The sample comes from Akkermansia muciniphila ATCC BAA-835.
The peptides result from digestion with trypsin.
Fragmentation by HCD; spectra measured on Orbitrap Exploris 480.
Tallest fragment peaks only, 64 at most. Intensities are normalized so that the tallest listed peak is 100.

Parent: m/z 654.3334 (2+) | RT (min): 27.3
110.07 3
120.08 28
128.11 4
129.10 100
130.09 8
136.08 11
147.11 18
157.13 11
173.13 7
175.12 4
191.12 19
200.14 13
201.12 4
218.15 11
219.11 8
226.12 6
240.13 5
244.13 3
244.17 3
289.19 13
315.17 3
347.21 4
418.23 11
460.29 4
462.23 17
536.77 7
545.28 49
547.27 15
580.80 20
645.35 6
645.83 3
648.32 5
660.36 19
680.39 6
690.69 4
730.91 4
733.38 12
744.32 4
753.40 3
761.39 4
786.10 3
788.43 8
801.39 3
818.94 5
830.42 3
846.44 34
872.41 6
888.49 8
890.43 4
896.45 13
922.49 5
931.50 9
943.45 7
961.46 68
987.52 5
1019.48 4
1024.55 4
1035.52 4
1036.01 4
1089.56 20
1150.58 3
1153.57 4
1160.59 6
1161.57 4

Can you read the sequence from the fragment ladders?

With a charge of 2+, the precursor at m/z 654.3334 amounts to 1306.652 Da as a neutral molecule.

Start at 19.018 (water plus a proton) and follow the y series from the C-terminus:
y1 147.11: +128.09 = K
y2 218.15: +71.04 = A
y3 289.19: +71.04 = A
y4 418.23: +129.04 = E
y5 547.27: +129.04 = E
y6 660.36: +113.09 = L/I
y7 846.44: +186.08 = W
y8 961.46: +115.02 = D
y9 1089.56: +128.10 = K
y10 1160.59: +71.03 = A
From the last y ion to the intact peptide (MH+): 147.07 = F

b series, read from the N-terminus, beginning at a proton (1.007):
b2 219.11: +218.10 = a gap that fits A + F (order open)
b3 347.21: +128.10 = K
b4 462.23: +115.02 = D
b5 648.32: +186.09 = W
b7 890.43: +242.11 = a gap that fits E + L/I, or N + Q (order open)
b8 1019.48: +129.05 = E
Gap between the last b ion and the whole peptide (MH+, less water): 270.17 = a stretch that the mass alone does not identify

Sequence matched: FAKDWLEEAAK (theoretical mass 1306.656 Da). These steps cannot tell L from I.

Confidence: very strong
Fragment ions: 129.10 (y_1-H2O); 961.46 (y_8); 545.28 (y_9++); 846.44 (y_7); 120.08 (imm. F); 1089.56 (y_9); 580.80 (y_10++); 660.36 (y_6); 191.12 (a_2); 147.11 (y_1); 462.23 (b_4); 547.27 (y_5); 200.14 (y_2-H2O); 289.19 (y_3); 218.15 (y_2); 418.23 (y_4); 130.09 (y_1-NH3); 219.11 (b_2); 943.45 (y_8-H2O); 1160.59 (y_10); 648.32 (b_5); 201.12 (y_2-NH3); 890.43 (b_7); 1019.48 (b_8); 347.21 (b_3); 244.13 (internal KD); 315.17 (internal AKD)